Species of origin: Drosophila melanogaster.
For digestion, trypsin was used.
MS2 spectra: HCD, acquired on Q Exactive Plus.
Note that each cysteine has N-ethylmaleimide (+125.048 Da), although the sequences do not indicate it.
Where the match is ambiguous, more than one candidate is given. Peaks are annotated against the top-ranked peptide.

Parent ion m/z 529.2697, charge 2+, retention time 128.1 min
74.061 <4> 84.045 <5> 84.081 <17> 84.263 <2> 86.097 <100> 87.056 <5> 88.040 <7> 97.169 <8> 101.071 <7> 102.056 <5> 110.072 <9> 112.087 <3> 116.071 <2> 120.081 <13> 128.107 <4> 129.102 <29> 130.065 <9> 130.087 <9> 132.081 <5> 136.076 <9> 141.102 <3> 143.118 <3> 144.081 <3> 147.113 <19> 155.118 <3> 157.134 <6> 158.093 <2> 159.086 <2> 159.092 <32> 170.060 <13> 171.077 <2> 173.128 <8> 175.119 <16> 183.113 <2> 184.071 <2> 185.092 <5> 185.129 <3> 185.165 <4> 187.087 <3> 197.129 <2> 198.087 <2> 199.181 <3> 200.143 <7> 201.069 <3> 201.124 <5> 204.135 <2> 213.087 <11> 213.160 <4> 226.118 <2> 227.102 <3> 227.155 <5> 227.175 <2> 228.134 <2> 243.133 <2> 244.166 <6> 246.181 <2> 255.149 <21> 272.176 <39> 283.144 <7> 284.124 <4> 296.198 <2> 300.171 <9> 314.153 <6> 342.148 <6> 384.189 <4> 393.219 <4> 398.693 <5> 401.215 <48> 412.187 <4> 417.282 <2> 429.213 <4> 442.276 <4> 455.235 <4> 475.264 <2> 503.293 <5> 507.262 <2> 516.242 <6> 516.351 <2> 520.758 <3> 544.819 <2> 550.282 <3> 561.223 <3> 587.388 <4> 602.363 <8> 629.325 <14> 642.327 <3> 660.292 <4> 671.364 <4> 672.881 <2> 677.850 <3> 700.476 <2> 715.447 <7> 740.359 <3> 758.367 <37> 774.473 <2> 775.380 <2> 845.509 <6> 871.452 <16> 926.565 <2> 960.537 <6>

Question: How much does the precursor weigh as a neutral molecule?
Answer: (m/z − 1.00728) × 2 = 1056.525 Da.

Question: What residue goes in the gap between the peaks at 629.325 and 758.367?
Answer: The observed gap, 129.042, agrees with the residue mass of glutamate (E), 129.043.

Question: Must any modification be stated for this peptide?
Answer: No modifications to list.

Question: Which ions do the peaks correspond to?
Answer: 175.119 (y(1) +R), 401.215 (y(3) +PE), 516.242 (y(4) +D), 629.325 (y(5) +L), 758.367 (y(6) +E), 871.452 (y(7) +L), 300.171 (b(2) +WL), 429.213 (b(3) +E), 158.093 (y(1)-NH3), 384.189 (y(3)-NH3), 740.359 (y(6)-H2O), 272.176 (a(2)), 520.758 (precursor-NH3++), 185.092 (int(DP-CO)), 213.087 (int(DP)), 227.102 (int(PE)), 243.133 (int(LE)), 84.045 (immonium E-H2O), 86.097 (immonium L/I), 88.040 (immonium D), 102.056 (immonium E), 112.087 (immonium R-NH3), 159.092 (immonium W)

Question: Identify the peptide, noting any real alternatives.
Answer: WLELDPER
How sure: secure